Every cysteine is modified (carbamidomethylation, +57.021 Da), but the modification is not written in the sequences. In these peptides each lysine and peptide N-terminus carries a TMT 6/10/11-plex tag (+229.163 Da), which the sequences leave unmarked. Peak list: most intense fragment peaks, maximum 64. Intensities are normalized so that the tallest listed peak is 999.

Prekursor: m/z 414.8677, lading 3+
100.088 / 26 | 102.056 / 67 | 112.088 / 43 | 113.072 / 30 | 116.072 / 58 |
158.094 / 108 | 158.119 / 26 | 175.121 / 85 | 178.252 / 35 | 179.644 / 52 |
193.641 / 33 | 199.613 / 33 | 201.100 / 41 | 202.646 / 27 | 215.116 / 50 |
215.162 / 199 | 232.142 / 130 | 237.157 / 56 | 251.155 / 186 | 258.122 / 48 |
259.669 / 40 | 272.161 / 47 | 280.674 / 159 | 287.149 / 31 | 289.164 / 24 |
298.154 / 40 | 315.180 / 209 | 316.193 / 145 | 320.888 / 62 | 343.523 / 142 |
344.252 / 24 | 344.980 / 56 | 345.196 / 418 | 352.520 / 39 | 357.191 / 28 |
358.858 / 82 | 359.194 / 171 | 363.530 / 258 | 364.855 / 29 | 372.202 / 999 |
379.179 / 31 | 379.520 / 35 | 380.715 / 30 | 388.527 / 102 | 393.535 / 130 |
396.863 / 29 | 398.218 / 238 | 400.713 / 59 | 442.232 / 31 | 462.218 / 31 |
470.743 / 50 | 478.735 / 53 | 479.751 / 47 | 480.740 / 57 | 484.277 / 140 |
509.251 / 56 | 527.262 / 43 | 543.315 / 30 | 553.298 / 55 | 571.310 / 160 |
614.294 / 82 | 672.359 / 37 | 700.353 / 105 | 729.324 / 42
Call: RDSEM(+15.99)M(+15.99)GR (99%)
Modifications: oxidation on M5 and oxidation on M6
Molecular formula: C44[13C]4H84N15[15N]O18S2
Calculated mass: 1241.5695 Da
Intensity explained: 28%
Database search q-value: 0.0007
Protein match: Protein translocase subunit SecA (secA, Q24MT3)
Measured neutral mass: 1241.581 Da
Residues the ladder does not order: S3-E4
Peak identities:
  175.12 y1
  232.14 y2
  379.18 y3
  193.64 b1^2+
  251.16 b2^2+
  359.19 b4^2+
  158.09 y1-NH3
  215.12 y2-NH3
  315.18 y3-CH4SO
  462.22 y4-CH4SO
  484.28 b2-NH3
  571.31 b3-NH3
  700.35 b4-NH3
  393.54 precursor-CH4SO^3+
  102.06 imm E
  112.09 imm R-NH3

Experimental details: Sample species: Desulfitobacterium hafniense DCB-2. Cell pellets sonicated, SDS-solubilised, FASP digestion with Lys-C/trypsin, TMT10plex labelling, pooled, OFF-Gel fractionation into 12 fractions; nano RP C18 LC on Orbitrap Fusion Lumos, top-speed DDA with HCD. Recorded for this sample: strain: DCB-2; material: cells; extract: OFF-Gel peptide fraction; fraction: 05. Protease used: trypsin. Fragment spectra were generated by HCD and measured on Orbitrap Fusion Lumos.